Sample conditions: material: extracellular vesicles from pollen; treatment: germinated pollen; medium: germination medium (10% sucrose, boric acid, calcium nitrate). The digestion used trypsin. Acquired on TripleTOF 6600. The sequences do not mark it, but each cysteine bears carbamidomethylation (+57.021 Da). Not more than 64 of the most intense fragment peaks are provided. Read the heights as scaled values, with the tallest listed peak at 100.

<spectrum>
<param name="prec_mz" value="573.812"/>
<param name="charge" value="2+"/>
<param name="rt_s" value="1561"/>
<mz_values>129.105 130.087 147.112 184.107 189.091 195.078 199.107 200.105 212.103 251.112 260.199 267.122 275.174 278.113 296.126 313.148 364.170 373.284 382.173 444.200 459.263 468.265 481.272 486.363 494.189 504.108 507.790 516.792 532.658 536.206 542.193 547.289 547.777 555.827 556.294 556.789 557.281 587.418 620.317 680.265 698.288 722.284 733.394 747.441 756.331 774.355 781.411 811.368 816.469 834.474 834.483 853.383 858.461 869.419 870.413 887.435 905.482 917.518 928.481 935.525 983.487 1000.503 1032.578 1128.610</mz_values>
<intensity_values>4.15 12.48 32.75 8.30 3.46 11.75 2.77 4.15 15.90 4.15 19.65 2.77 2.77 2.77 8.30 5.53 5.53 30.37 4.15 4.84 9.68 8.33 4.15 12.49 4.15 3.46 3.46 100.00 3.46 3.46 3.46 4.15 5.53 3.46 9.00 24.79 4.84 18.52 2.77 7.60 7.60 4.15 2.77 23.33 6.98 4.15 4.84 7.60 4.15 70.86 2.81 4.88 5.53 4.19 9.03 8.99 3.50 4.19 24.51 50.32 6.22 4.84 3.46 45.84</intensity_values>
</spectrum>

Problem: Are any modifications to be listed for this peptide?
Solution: None to report.

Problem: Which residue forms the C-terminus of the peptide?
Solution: Lysine, symbol K.

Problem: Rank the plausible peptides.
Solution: NPTSCTILIK (99%)

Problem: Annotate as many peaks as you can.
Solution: y1-NH3 (130.087), y1 (147.112), a2 (184.107), b2-NH3 (195.078), int PT (199.107), b2 (212.103), y2 (260.199), b3-NH3 (296.126), b3 (313.148), y3 (373.284), b4-H2O (382.173), y8-H2O++ (459.263), y8++ (468.265), y4 (486.363), y9-H2O++ (507.790), y9++ (516.792), b5-H2O (542.193), y5 (587.418), y6 (747.441), b7-H2O (756.331), b7 (774.355), y7-H2O (816.469), y7 (834.474), b8-H2O (869.419), b8-NH3 (870.413), b8 (887.435), y8-H2O (917.518), y8 (935.525), b9-NH3 (983.487), b9 (1000.503), y9 (1032.578)

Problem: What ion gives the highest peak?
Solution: The m/z 516.792 peak is y9++, meaning the last 9 residues (PTSCTILIK), charge 2+.